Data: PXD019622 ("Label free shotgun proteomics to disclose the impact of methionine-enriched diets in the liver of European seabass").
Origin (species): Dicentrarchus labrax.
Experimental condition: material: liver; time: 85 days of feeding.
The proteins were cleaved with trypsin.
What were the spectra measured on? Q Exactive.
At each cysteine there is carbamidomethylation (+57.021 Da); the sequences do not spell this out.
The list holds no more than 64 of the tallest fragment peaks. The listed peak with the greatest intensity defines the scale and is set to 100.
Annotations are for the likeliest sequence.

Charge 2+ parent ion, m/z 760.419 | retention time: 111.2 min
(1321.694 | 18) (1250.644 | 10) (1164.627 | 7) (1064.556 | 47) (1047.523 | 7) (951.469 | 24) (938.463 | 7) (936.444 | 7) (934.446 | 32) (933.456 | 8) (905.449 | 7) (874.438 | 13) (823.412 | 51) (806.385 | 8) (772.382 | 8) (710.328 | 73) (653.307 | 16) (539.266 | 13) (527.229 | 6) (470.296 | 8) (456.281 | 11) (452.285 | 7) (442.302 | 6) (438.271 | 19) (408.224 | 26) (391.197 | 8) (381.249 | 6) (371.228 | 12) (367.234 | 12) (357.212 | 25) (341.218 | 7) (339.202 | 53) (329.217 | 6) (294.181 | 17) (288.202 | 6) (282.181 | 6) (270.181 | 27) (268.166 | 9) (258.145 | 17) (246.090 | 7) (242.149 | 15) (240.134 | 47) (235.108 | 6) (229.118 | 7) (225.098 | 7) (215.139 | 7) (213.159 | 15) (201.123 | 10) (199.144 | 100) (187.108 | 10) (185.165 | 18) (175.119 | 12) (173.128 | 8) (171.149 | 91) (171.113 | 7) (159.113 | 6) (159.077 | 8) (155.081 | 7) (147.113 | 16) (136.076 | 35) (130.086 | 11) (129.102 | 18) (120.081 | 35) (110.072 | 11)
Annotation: imm. F at 120.08, y1-H2O at 129.10, y1-NH3 at 130.09, y1 at 147.11, int. AS at 159.08, int. SV-CO at 159.11, int. VA at 171.11, a2 at 171.15, int. VL-CO at 185.17, int. SV at 187.11, b2 at 199.14, int. VL at 213.16, int. VAS-H2O at 240.13, int. LQ at 242.15, int. NM at 246.09, int. VAS at 258.15, b3 at 270.18, y2 at 294.18, a4 at 329.22, b4-H2O at 339.20, int. VLQ at 341.22, b4 at 357.21, int. ASVL at 371.23, y3-NH3 at 391.20, y3 at 408.22, b5-H2O at 438.27, b5 at 456.28, y4 at 539.27, y5 at 653.31, y6 at 710.33, y7-NH3 at 806.39, y7 at 823.41, y8-NH3 at 934.45, y8 at 951.47, y9-NH3 at 1047.52, y9 at 1064.56, y11 at 1250.64, y12 at 1321.69
Call: VVASVLQLGNMNFK (99%)
Modifications: none; Formula: C68H114N18O19S; Calculated monoisotopic mass: 1518.8228 Da; Matched intensity: 80%; Organism: Dicentrarchus labrax